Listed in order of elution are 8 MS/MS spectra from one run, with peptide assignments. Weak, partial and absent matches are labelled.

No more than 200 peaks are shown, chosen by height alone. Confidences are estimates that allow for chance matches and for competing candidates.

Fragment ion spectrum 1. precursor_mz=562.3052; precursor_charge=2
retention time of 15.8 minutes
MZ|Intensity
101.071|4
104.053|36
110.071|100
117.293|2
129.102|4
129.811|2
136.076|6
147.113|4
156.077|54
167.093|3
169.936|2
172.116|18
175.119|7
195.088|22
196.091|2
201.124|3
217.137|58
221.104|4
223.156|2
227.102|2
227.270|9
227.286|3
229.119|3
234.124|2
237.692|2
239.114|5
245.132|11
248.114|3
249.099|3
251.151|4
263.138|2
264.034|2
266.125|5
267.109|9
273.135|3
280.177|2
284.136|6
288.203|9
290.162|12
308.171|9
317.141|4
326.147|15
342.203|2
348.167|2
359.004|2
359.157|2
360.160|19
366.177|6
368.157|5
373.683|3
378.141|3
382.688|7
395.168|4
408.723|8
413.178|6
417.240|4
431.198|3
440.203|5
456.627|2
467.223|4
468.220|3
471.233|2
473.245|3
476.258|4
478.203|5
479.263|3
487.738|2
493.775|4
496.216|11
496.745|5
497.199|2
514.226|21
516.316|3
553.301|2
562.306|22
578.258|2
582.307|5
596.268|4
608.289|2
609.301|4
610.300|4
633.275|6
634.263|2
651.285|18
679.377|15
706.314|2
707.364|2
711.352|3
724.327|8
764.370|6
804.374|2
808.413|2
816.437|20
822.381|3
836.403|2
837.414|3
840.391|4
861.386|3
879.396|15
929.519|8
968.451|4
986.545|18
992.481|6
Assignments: 175.12 y1, 288.20 y2, 417.24 y3, 516.32 y4, 679.38 y5, 816.44 y6, 408.72 y6(2+), 929.52 y7, 986.55 y8, 493.78 y8(2+), 195.09 b2, 308.17 b3, 608.29 b5, 707.36 b6, 836.40 b7, 290.16 b3-H2O, 167.09 a2, 280.18 a3, 808.41 a7, 553.30 parent-H2O(2+), 562.31 parent(2+), 342.20 int VEL, 471.23 int GLHY, 110.07 immonium H, 136.08 immonium Y, 196.09 b2 iso1
Leading candidate: HGLHYVELR
ID confidence: almost certain
Error: +2.2 ppm

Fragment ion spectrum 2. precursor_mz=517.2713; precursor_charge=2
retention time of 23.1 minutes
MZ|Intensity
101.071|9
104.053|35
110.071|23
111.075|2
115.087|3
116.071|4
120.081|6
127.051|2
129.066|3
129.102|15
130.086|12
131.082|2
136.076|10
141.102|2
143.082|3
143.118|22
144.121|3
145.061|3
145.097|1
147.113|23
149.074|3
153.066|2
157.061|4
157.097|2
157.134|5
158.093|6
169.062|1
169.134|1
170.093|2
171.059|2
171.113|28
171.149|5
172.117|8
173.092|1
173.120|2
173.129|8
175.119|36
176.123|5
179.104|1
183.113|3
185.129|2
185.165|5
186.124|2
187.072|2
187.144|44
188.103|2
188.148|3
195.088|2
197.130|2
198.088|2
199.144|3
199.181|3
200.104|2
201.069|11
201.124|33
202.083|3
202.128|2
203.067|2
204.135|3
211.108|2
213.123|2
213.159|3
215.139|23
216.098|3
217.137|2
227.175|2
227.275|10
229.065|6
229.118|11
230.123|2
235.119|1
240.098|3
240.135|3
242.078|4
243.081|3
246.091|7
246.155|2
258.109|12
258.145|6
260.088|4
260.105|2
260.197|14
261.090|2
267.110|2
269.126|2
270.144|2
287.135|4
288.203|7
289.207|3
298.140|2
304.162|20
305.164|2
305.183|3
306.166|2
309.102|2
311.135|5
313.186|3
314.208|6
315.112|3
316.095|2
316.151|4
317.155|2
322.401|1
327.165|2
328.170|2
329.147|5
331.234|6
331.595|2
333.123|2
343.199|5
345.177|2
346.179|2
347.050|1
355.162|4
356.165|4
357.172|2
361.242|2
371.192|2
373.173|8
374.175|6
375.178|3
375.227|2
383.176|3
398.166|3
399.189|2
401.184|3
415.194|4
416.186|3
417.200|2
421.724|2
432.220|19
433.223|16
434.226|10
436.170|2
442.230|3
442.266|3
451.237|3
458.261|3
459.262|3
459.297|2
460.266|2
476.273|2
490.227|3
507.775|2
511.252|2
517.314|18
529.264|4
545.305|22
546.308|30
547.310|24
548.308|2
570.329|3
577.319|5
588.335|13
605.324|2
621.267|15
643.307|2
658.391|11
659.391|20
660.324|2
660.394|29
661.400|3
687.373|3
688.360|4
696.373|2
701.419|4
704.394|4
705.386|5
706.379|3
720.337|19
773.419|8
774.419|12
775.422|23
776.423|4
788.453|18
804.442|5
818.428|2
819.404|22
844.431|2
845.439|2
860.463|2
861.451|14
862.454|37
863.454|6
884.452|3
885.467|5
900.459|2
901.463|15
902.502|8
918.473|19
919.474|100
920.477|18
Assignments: 147.11 y1, 260.20 y2, 331.23 y3, 459.30 y4, 588.34 y5, 701.42 y6, 788.45 y7, 902.50 y8, 246.09 b2, 333.12 b3, 129.10 y1-H2O, 130.09 y1-NH3, 314.21 y3-NH3, 442.27 y4-NH3, 570.33 y5-H2O, 885.47 y8-NH3, 229.07 b2-NH3, 315.11 b3-H2O, 316.10 b3-NH3, 101.07 immonium Q, 104.05 immonium M
Leading candidate: MNSIEQALK
ID confidence: almost certain
Error: +0.6 ppm

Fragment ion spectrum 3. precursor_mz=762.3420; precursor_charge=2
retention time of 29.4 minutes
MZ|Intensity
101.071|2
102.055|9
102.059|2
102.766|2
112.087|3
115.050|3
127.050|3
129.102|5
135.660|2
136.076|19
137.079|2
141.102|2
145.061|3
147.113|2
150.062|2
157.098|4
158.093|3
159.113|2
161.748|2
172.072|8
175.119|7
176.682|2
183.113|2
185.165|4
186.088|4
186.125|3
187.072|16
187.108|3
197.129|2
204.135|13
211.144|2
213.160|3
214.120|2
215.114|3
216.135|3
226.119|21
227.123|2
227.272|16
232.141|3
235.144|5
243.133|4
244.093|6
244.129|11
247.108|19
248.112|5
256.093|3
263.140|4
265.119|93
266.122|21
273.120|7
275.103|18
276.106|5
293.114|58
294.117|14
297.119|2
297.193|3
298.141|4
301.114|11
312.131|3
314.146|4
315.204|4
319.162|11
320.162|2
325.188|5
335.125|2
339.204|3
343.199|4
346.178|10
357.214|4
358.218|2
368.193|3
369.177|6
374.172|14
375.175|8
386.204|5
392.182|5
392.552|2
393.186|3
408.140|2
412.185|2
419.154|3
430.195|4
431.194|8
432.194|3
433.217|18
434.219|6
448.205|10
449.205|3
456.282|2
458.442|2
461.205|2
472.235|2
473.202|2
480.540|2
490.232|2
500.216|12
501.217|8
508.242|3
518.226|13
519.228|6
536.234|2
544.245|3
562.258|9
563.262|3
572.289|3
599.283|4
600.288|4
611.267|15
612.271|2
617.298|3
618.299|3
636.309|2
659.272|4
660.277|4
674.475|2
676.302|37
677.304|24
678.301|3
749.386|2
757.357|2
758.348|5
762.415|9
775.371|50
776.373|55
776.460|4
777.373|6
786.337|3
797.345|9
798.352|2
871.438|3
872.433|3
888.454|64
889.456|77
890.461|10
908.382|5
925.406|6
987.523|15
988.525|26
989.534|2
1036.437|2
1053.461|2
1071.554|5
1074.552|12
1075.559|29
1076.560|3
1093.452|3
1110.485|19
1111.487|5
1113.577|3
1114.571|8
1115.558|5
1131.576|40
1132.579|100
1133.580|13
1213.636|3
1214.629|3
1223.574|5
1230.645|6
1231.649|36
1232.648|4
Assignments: 147.11 y1, 204.14 y2, 319.16 y3, 448.21 y4, 611.27 y5, 797.35 y6, 925.41 y7, 1053.46 y8, 1110.49 y9, 1223.57 y10, 115.05 b2, 172.07 b3, 301.11 b4, 599.28 b7, 129.10 y1-H2O, 186.13 y2-H2O, 187.11 y2-NH3, 430.20 y4-H2O, 908.38 y7-NH3, 1036.44 y8-NH3, 518.23 y8-H2O(2+), 1093.45 y9-NH3, 273.12 a4, 101.07 immonium Q, 102.06 immonium E, 136.08 immonium Y, 137.08 immonium Y iso1, 320.16 y3 iso1, 612.27 y5 iso1, 798.35 y6 iso1, 1111.49 y9 iso1
Leading candidate: GGGELGQQWYEDGK
ID confidence: highly likely
Error: +0.4 ppm
Probably co-isolated: EYVGSVIVNESNGR/2 at m/z 761.88, with 175.12 y1, 232.14 y2, 293.11 b2, 392.18 b3, 433.22 y4, 449.21 b4, 536.23 b5, 562.26 y5, 676.30 y6, 775.37 y7, 888.45 y8, 987.52 y9, 1074.55 y10, 1131.58 y11, 1230.65 y12

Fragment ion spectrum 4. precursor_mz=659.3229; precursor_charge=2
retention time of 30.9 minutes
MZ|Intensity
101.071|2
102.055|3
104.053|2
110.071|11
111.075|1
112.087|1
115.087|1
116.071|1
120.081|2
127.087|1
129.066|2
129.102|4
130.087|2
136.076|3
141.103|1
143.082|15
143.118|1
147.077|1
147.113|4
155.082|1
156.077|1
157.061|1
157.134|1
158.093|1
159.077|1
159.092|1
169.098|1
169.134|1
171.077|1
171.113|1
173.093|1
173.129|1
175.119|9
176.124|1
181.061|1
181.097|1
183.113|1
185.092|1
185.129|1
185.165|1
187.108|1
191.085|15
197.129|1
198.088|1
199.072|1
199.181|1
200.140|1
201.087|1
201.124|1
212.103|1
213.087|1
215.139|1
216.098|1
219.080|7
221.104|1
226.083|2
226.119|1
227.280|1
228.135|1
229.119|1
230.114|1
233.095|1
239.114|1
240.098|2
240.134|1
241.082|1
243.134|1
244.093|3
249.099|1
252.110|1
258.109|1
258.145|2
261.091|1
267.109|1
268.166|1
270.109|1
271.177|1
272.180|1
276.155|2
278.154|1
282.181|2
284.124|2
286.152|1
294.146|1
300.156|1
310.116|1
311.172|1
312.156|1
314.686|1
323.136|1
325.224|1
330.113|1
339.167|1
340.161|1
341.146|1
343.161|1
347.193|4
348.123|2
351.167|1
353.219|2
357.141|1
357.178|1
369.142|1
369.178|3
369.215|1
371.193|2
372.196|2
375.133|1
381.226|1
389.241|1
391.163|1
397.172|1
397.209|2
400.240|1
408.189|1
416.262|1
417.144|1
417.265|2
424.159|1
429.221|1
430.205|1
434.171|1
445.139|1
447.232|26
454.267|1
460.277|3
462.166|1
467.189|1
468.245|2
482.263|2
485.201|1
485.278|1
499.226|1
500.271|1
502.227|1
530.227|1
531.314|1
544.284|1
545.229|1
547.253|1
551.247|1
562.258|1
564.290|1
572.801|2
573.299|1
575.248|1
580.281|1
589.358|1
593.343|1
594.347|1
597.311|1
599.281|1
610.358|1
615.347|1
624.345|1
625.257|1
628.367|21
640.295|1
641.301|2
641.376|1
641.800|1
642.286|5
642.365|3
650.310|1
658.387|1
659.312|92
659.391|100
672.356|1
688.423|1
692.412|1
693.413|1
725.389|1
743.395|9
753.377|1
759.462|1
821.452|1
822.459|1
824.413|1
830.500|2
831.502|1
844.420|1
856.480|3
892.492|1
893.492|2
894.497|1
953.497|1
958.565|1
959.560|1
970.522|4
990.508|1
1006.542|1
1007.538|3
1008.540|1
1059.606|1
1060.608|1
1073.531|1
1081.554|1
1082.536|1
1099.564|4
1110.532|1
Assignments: 147.11 y1, 276.16 y2, 347.19 y3, 460.28 y4, 531.31 y5, 628.37 y6, 314.69 y6(2+), 743.40 y7, 856.48 y8, 970.52 y9, 1099.56 y10, 219.08 b2, 348.12 b3, 462.17 b4, 575.25 b5, 129.10 y1-H2O, 130.09 y1-NH3, 258.15 y2-H2O, 610.36 y6-H2O, 725.39 y7-H2O, 953.50 y9-NH3, 1081.55 y10-H2O, 1082.54 y10-NH3, 330.11 b3-H2O, 445.14 b4-NH3, 191.09 a2, 434.17 a4, 547.25 a5, 282.18 int PAL, 284.12 int DPA, 339.17 int ENI-H2O, 343.16 int NID, 353.22 int PALA, 357.18 int ENI, 375.13 int MEN, 397.21 int IDPA, 482.26 int PALAE, 102.06 immonium E, 104.05 immonium M
Leading candidate: SMENIDPALAEK
ID confidence: almost certain
Error: +2.3 ppm
Probably co-isolated: EQTQAAVSLLEK/2 at m/z 658.86, with 258.11 b2, 389.24 y3, 589.36 y5, 688.42 y6, 759.46 y7, 830.50 y8, 1059.61 y10

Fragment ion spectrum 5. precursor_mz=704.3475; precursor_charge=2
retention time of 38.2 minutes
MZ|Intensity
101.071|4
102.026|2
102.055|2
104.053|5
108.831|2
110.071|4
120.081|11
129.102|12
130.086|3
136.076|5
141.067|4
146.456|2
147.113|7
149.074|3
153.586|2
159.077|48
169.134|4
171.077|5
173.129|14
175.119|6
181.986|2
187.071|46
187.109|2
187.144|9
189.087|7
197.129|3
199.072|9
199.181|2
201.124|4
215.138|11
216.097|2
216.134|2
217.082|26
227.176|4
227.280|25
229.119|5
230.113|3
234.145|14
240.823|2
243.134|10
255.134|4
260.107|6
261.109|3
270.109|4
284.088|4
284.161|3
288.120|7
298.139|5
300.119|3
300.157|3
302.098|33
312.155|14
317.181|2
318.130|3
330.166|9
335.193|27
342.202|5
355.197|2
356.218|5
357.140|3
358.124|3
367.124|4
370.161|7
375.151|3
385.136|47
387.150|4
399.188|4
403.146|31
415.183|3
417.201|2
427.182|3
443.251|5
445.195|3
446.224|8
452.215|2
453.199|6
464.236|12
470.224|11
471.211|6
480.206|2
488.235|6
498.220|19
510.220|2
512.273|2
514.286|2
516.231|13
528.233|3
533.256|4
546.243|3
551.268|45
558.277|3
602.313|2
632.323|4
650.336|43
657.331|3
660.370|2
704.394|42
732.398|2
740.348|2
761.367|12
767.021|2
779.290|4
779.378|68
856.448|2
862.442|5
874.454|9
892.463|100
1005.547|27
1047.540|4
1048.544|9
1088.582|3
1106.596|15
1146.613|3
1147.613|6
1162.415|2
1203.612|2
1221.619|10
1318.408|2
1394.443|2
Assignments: 147.11 y1, 234.15 y2, 335.19 y3, 464.24 y4, 551.27 y5, 650.34 y6, 779.38 y7, 892.46 y8, 1005.55 y9, 1106.60 y10, 1221.62 y11, 187.07 b2, 302.10 b3, 403.15 b4, 516.23 b5, 129.10 y1-H2O, 130.09 y1-NH3, 216.13 y2-H2O, 317.18 y3-H2O, 446.22 y4-H2O, 533.26 y5-H2O, 632.32 y6-H2O, 761.37 y7-H2O, 874.45 y8-H2O, 1088.58 y10-H2O, 1203.61 y11-H2O, 602.31 y11-H2O(2+), 284.09 b3-H2O, 385.14 b4-H2O, 498.22 b5-H2O, 740.35 b7-H2O, 159.08 a2, 375.15 a4, 488.24 a5, 171.08 int TS-H2O, 187.11 int VS, 187.14 int TL-CO, 189.09 int TS, 197.13 int TL-H2O, 199.07 int DT-H2O, 199.18 int LL-CO, 201.12 int EV-CO, 215.14 int TL, 217.08 int DT, 227.18 int LL, 229.12 int EV, 243.13 int LE, 270.11 int ADT-H2O, 288.12 int ADT, 300.12 int SET-H2O, 312.16 int DTL-H2O, 318.13 int SET, 330.17 int DTL, 342.20 int LEV, 356.22 int LLE, 417.20 int VSET, 443.25 int DTLL, 445.20 int EVSE, 102.06 immonium E
Leading candidate: DADTLLEVSETSK
ID confidence: almost certain
Error: +2.0 ppm

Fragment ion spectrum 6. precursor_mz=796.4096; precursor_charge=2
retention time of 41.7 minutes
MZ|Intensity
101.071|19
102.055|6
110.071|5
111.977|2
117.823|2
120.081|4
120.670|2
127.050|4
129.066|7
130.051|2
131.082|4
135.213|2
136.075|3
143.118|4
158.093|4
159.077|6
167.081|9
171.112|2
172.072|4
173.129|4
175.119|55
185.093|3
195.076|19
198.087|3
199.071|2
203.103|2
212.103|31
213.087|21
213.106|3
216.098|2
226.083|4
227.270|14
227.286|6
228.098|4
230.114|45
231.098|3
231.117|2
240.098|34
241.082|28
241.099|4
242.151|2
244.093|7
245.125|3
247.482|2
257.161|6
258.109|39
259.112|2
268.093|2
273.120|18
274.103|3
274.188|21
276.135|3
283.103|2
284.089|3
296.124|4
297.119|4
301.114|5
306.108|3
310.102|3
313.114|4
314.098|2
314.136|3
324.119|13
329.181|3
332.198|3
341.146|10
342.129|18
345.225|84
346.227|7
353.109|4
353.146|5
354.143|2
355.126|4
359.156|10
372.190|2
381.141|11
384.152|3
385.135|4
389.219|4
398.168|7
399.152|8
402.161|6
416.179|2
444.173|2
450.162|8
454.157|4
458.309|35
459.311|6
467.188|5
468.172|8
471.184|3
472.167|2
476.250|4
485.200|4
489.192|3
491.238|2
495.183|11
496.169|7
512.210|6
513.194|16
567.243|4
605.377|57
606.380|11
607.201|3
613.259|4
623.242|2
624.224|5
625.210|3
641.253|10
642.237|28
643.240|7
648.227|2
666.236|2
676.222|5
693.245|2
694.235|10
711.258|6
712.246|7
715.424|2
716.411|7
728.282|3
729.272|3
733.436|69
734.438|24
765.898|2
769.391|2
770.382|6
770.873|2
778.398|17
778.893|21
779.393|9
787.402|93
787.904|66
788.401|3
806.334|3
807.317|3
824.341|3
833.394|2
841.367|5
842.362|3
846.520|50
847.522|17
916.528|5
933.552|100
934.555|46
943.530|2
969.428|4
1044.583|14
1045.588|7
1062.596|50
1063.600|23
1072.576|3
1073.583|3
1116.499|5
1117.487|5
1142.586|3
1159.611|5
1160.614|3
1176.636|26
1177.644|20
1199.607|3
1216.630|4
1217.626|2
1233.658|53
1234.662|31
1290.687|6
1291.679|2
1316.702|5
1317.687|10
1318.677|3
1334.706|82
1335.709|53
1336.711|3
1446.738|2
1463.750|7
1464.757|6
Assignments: 175.12 y1, 274.19 y2, 345.23 y3, 458.31 y4, 605.38 y5, 733.44 y6, 846.52 y7, 933.55 y8, 1062.60 y9, 1176.64 y10, 1233.66 y11, 1334.71 y12, 1463.75 y13, 258.11 b2, 359.16 b3, 416.18 b4, 158.09 y1-NH3, 257.16 y2-NH3, 716.41 y6-NH3, 916.53 y8-NH3, 1044.58 y9-H2O, 1159.61 y10-NH3, 1216.63 y11-NH3, 1316.70 y12-H2O, 1317.69 y12-NH3, 240.10 b2-H2O, 241.08 b2-NH3, 341.15 b3-H2O, 342.13 b3-NH3, 398.17 b4-H2O, 399.15 b4-NH3, 512.21 b5-H2O, 513.19 b5-NH3, 641.25 b6-H2O, 642.24 b6-NH3, 728.28 b7-H2O, 729.27 b7-NH3, 841.37 b8-H2O, 969.43 b9-H2O, 1116.50 b10-H2O, 1117.49 b10-NH3, 101.07 a1, 230.11 a2, 787.40 parent-H2O(2+), 131.08 int TG-CO, 143.12 int AV-CO, 159.08 int TG, 171.11 int AV, 172.07 int GN, 203.10 int ET-CO, 213.09 int ET-H2O, 216.10 int NE-CO, 226.08 int NE-H2O, 231.10 int ET, 242.15 int LQ, 244.09 int NE, 273.12 int TGN, 276.14 int QF, 283.10 int GNE-H2O, 301.11 int GNE, 329.18 int SLQ, 332.20 int FIA, 389.22 int LQF, 402.16 int ETGN, 476.25 int SLQF, 102.06 immonium E, 120.08 immonium F, 231.12 a2 iso1, 241.10 b2-H2O iso1, 259.11 b2 iso1, 346.23 y3 iso1, 459.31 y4 iso1, 606.38 y5 iso1, 643.24 b6-NH3 iso1, 734.44 y6 iso1, 787.90 parent-H2O(2+) iso1, 788.40 parent-H2O(2+) iso2, 847.52 y7 iso1, 934.56 y8 iso1, 1045.59 y9-H2O iso1, 1063.60 y9 iso1, 1160.61 y10-NH3 iso1, 1177.64 y10 iso1, 1217.63 y11-NH3 iso1, 1234.66 y11 iso1, 1335.71 y12 iso1, 1336.71 y12 iso2, 1464.76 y13 iso1
Leading candidate: QETGNESLQFIAVR
ID confidence: almost certain
Error: +2.8 ppm

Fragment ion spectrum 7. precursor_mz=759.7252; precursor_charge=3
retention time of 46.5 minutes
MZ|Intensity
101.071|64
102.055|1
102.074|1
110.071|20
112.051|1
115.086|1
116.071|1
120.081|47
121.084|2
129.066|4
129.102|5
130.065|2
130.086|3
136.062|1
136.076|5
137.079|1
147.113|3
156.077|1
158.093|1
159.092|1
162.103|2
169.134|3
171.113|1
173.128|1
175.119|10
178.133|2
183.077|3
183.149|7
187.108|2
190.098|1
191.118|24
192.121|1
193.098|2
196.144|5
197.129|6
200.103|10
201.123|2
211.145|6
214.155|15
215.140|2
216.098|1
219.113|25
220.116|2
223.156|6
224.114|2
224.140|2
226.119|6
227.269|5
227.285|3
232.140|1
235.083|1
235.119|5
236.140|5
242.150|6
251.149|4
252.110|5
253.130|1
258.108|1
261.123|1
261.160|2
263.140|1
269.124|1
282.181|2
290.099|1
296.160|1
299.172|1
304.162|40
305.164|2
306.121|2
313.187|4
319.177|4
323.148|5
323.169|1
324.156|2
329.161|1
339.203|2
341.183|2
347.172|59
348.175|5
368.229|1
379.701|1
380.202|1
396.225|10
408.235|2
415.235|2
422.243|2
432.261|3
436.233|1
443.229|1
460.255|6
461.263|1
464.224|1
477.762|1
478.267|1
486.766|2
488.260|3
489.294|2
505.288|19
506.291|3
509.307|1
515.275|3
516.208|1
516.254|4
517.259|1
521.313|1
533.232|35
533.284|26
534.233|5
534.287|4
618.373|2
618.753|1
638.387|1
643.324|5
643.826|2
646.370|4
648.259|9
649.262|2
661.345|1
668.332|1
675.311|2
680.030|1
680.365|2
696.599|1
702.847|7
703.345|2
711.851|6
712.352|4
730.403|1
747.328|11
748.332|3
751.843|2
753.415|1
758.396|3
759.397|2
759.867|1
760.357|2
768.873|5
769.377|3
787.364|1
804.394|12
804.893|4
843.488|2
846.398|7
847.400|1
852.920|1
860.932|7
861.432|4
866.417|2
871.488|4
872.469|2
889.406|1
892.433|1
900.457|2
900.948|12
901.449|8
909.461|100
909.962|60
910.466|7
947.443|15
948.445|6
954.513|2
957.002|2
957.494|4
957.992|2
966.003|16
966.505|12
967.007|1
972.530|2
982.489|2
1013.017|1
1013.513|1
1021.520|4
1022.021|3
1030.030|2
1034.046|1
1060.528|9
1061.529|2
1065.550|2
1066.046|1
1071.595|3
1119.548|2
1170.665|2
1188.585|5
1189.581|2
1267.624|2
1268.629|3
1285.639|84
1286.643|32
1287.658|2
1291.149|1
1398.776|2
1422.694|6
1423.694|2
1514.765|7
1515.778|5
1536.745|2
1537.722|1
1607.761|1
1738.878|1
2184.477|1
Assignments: 175.12 y1, 304.16 y2, 533.23 y5, 648.26 y6, 747.33 y7, 846.40 y8, 947.44 y9, 1060.53 y10, 1188.59 y11, 1285.64 y12, 643.32 y12(2+), 1422.69 y13, 711.85 y13(2+), 1536.75 y14, 768.87 y14(2+), 804.39 y15(2+), 860.93 y16(2+), 909.46 y17(2+), 966.00 y18(2+), 1030.03 y19(2+), 1065.55 y20(2+), 219.11 b2, 347.17 b3, 460.26 b4, 158.09 y1-NH3, 516.21 y5-NH3, 1267.62 y12-H2O, 702.85 y13-H2O(2+), 900.46 y17-H2O(2+), 900.95 y17-NH3(2+), 957.00 y18-H2O(2+), 957.49 y18-NH3(2+), 1021.52 y19-NH3(2+), 329.16 b3-H2O, 443.23 b4-NH3, 488.26 b9-NH3(2+), 191.12 a2, 319.18 a3, 432.26 a4, 173.13 int TV-CO, 183.15 int LP-CO, 197.13 int IT-H2O, 200.10 int AQ, 201.12 int TV, 211.15 int LP, 214.16 int QL-CO, 215.14 int IT, 224.11 int NH-CO, 226.12 int PQ, 235.12 int HP, 242.15 int QL, 252.11 int NH, 282.18 int PLA, 299.17 int LAN, 313.19 int AQL, 323.15 int ANH, 339.20 int QLP, 396.23 int PLAN, 436.23 int LANH, 533.28 int PLANH, 638.39 int PQITVV, 101.07 immonium Q, 102.06 immonium E, 110.07 immonium H, 120.08 immonium F, 102.07 immonium Q iso1, 121.08 immonium F iso1, 192.12 a2 iso1, 220.12 b2 iso1, 305.16 y2 iso1, 348.18 b3 iso1, 534.23 y5 iso1, 534.29 int PLANH iso1, 643.83 y12(2+) iso1, 649.26 y6 iso1, 703.35 y13-H2O(2+) iso1, 712.35 y13(2+) iso1, 748.33 y7 iso1, 769.38 y14(2+) iso1, 804.89 y15(2+) iso1, 847.40 y8 iso1, 861.43 y16(2+) iso1, 901.45 y17-NH3(2+) iso1, 909.96 y17(2+) iso1, 910.47 y17(2+) iso2, 948.45 y9 iso1, 957.99 y18-NH3(2+) iso1, 966.51 y18(2+) iso1, 967.01 y18(2+) iso2, 1022.02 y19-NH3(2+) iso1, 1061.53 y10 iso1, 1066.05 y20(2+) iso1, 1189.58 y11 iso1, 1268.63 y12-H2O iso1, 1286.64 y12 iso1, 1423.69 y13 iso1
Leading candidate: FAQLPLANHPQITVVDGGDER
ID confidence: about even
Other possibilities: FAQIPLANHPQITVVDGGDER (about even)
Mass alone cannot separate the I and L versions.

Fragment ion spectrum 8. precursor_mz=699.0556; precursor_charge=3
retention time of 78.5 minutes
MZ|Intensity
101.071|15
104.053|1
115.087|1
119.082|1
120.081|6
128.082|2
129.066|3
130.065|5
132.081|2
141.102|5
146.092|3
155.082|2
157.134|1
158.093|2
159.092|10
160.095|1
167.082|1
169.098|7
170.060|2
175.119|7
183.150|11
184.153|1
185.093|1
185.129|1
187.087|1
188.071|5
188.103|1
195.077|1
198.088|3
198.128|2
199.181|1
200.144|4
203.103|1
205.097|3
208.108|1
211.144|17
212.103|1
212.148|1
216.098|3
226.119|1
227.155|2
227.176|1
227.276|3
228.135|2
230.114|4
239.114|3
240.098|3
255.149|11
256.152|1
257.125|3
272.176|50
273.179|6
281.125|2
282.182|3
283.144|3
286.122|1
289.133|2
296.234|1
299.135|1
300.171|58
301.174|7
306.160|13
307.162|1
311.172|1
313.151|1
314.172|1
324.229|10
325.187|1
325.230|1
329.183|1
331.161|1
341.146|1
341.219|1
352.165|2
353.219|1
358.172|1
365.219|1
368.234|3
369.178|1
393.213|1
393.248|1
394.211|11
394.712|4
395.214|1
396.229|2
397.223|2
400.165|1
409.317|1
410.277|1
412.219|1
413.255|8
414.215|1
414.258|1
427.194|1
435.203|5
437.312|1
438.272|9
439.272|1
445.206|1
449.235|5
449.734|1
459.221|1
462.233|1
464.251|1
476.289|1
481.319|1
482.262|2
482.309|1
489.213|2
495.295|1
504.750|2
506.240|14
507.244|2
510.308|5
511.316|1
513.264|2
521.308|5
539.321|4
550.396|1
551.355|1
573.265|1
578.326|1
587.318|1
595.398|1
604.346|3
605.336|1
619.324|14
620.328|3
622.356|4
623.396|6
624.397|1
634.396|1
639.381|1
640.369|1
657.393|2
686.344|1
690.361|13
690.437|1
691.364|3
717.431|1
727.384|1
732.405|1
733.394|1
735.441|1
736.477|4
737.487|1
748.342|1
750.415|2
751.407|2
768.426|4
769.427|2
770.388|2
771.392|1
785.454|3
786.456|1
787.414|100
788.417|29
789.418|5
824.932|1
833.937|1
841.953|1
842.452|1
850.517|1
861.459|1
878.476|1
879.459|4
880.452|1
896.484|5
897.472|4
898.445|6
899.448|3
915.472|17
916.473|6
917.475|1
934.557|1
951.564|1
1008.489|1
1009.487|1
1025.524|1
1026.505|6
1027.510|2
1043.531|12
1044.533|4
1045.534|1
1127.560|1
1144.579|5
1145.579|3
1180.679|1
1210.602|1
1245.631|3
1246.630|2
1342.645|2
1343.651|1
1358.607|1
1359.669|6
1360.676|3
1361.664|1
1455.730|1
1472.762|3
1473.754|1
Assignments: 175.12 y1, 306.16 y2, 435.20 y3, 506.24 y4, 619.32 y5, 690.36 y6, 787.41 y7, 394.21 y7(2+), 915.47 y8, 1043.53 y9, 1144.58 y10, 1245.63 y11, 1359.67 y12, 1472.76 y13, 841.95 y15(2+), 300.17 b2, 413.26 b3, 510.31 b4, 623.40 b5, 736.48 b6, 850.52 b7, 951.56 b8, 1180.68 b10, 158.09 y1-NH3, 289.13 y2-NH3, 489.21 y4-NH3, 770.39 y7-NH3, 898.45 y8-NH3, 449.24 y8-H2O(2+), 1025.52 y9-H2O, 1026.51 y9-NH3, 513.26 y9-H2O(2+), 1127.56 y10-NH3, 1342.65 y12-NH3, 1455.73 y13-NH3, 272.18 a2, 595.40 a5, 141.10 int PA-CO, 157.13 int AL-CO, 169.10 int PA, 183.15 int IP-CO, 185.09 int TT-H2O, 185.13 int AL, 188.10 int NT-CO, 198.09 int NT-H2O, 199.18 int LI-CO, 203.10 int TT, 211.14 int IP, 212.10 int TQ-H2O, 216.10 int NT, 226.12 int QP, 227.18 int LI, 228.14 int LN, 230.11 int TQ, 257.13 int QQ, 282.18 int PAL, 311.17 int LNT-H2O, 313.15 int TTQ-H2O, 314.17 int LAE, 324.23 int LIP, 329.18 int LNT, 331.16 int TTQ, 341.22 int LLN, 353.22 int PALA, 358.17 int TQQ, 437.31 int LIPL, 438.27 int PLLN, 445.21 int NTTQ, 459.22 int TTQQ, 482.26 int PALAE, 539.32 int PLLNT, 640.37 int PLLNTT, 101.07 immonium Q, 104.05 immonium M, 159.09 immonium W, 160.10 immonium W iso1, 184.15 int IP-CO iso1, 212.15 int IP iso1, 273.18 a2 iso1, 301.17 b2 iso1, 307.16 y2 iso1, 325.23 int LIP iso1, 394.71 y7(2+) iso1, 395.21 y7(2+) iso2, 414.26 b3 iso1, 439.27 int PLLN iso1, 449.73 y8-H2O(2+) iso1, 507.24 y4 iso1, 511.32 b4 iso1, 620.33 y5 iso1, 624.40 b5 iso1, 691.36 y6 iso1, 737.49 b6 iso1, 771.39 y7-NH3 iso1, 788.42 y7 iso1, 789.42 y7 iso2, 842.45 y15(2+) iso1, 899.45 y8-NH3 iso1, 916.47 y8 iso1, 917.48 y8 iso2, 1027.51 y9-NH3 iso1, 1044.53 y9 iso1, 1045.53 y9 iso2, 1145.58 y10 iso1, 1246.63 y11 iso1, 1343.65 y12-NH3 iso1, 1360.68 y12 iso1, 1473.75 y13 iso1
Leading candidate: WLIPLLNTTQQPALAEMR
ID confidence: highly likely
Error: +7.3 ppm

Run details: Digest: trypsin. Precursors were fragmented using HCD.